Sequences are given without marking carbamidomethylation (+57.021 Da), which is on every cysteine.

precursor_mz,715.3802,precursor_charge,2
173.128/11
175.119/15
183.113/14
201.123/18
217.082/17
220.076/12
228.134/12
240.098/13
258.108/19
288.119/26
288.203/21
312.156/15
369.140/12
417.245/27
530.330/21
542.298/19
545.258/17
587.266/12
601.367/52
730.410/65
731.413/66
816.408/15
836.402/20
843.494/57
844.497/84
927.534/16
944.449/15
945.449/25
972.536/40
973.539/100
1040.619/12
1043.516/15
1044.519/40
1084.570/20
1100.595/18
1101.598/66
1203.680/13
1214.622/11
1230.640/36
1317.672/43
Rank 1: LSEQELEALELR
Chance of being right: 99%
Competing matches: n/a
Bond coverage: 10 of 11
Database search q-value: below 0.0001
Protein: RNA-binding protein 5 (RBM5, P52756)
Protein positions: 684-695
Organism: Homo sapiens
Measured neutral mass: 1428.746 Da
Residues whose order the peaks leave open: L1-S2
Peak annotations: 173.128: a2, 175.119: y1, 183.113: b2-H2O, 201.123: b2, 288.203: y2, 312.156: b3-H2O, 417.245: y3, 530.330: y4, 587.266: b5, 601.367: y5, 730.410: y6, 843.494: y7, 972.536: y8, 1100.595: y9

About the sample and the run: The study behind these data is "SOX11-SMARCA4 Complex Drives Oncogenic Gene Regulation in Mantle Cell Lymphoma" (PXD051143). Species of origin: Homo sapiens. The sample: strain: JVM2; material: nuclear protein extract; genotype: BioID2 only (control); treatment: doxycycline 0.1 ug/mL and biotin 50 uM; time: 24 h; extract: streptavidin pull-down of biotinylated proteins. Peptides were produced with trypsin as the protease. Precursors were fragmented using HCD; instrument: Orbitrap Fusion Lumos.